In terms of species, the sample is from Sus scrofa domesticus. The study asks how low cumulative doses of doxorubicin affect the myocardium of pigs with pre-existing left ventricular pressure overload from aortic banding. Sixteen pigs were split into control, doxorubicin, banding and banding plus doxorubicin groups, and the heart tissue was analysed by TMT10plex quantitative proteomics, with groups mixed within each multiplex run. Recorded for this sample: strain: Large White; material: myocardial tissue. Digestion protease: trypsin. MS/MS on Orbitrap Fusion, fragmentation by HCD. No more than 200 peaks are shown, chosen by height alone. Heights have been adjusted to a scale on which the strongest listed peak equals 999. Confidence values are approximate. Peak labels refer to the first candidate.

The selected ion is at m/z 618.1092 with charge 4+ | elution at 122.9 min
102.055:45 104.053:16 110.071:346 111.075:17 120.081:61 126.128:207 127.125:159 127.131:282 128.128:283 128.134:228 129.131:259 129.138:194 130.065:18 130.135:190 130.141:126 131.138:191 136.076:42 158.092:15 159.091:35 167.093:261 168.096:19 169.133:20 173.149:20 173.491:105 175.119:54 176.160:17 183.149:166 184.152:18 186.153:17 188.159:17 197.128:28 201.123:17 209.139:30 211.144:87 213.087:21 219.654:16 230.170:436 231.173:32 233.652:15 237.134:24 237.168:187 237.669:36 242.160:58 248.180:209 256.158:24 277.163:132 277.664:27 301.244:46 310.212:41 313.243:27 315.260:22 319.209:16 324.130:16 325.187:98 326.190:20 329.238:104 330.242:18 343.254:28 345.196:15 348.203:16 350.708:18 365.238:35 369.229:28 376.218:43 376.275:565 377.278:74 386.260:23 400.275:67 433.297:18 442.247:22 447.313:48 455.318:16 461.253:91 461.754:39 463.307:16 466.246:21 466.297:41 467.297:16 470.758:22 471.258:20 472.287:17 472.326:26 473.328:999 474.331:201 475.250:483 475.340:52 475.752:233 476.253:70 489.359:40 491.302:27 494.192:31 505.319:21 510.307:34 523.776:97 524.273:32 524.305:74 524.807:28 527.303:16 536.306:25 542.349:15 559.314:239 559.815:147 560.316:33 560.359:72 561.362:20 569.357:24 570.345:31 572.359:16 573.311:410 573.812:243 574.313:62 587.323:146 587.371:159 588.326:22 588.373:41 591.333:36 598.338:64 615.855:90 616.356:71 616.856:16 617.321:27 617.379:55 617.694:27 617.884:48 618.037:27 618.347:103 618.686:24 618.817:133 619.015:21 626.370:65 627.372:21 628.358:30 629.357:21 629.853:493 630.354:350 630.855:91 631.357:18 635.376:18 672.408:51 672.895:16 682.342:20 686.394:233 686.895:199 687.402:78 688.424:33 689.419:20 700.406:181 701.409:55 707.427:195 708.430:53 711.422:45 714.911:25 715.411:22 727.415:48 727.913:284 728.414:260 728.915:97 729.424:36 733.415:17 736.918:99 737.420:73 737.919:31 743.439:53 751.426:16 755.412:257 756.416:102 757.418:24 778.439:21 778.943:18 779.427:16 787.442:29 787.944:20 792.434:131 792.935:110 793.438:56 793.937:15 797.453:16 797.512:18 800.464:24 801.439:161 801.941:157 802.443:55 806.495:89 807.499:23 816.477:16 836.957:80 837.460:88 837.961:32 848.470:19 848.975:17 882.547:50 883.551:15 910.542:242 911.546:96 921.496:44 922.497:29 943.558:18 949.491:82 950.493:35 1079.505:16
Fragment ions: 376.28 y1 +K(tmt), 473.33 y2 +P, 237.17 y2(2+), 587.37 y3 +N, 797.51 y5 +PL, 329.24 b1 +(tmt)-V, 400.28 b2 +A, 626.37 b4 +PE, 755.41 b5 +E, 949.49 b6 +H(cam), 475.25 b6(2+), 523.78 b7(2+) +P, 573.31 b8(2+) +V, 629.85 b9(2+) +L, 686.39 b10(2+) +L, 736.92 b11(2+) +T, 801.44 b12(2+) +E, 836.96 b13(2+) +A, 455.32 y2-H2O, 569.36 y3-H2O, 570.35 y3-NH3, 466.25 b6-H2O(2+), 727.91 b11-H2O(2+), 792.43 b12-H2O(2+), 301.24 a1, 727.42 a5, 921.50 a6, 169.13 internal-PV-CO, 183.15 internal-PL-CO, 197.13 internal-PV, 211.14 internal-PL, 310.21 internal-PVL, 324.13 internal-EH(cam), 325.19 internal-PLN, 102.06 E immonium, 110.07 H immonium, 230.17 tag ion, 126.13 reporter ion, 127.13 reporter ion, 127.13 reporter ion, 128.13 reporter ion, 128.13 reporter ion, 129.13 reporter ion, 129.14 reporter ion, 130.14 reporter ion, 130.14 reporter ion, 131.14 reporter ion, 111.08 H immonium+i, 184.15 internal-PL-CO+i, 231.17 tag ion+i, 237.67 y2(2+)+i, 326.19 internal-PLN+i, 330.24 b1+i, 377.28 y1+i, 474.33 y2+i, 475.75 b6(2+)+i, 476.25 b6(2+)+2i, 573.81 b8(2+)+i, 574.31 b8(2+)+2i, 588.37 y3+i, 627.37 b4+i, 630.35 b9(2+)+i, 630.86 b9(2+)+2i, 631.36 b9(2+)+3i, 686.90 b10(2+)+i, 687.40 b10(2+)+2i, 728.41 b11-H2O(2+)+i, 728.92 b11-H2O(2+)+2i, 729.42 b11-H2O(2+)+3i, 737.42 b11(2+)+i, 737.92 b11(2+)+2i, 756.42 b5+i, 757.42 b5+2i, 792.94 b12-H2O(2+)+i, 793.44 b12-H2O(2+)+2i, 793.94 b12-H2O(2+)+3i, 801.94 b12(2+)+i, 802.44 b12(2+)+2i, 837.46 b13(2+)+i, 837.96 b13(2+)+2i, 922.50 a6+i, 950.49 b6+i
Suggested sequence: (tmt)-VAPEEH(cam)PVLLTEAPLNPK(tmt) [90%]
Formula: C107[13C]8H187N25[15N]2O32 | Theoretical neutral mass: 2468.4045 Da | Cleavages seen: 15 of 17 | Neutral mass: 2468.408 Da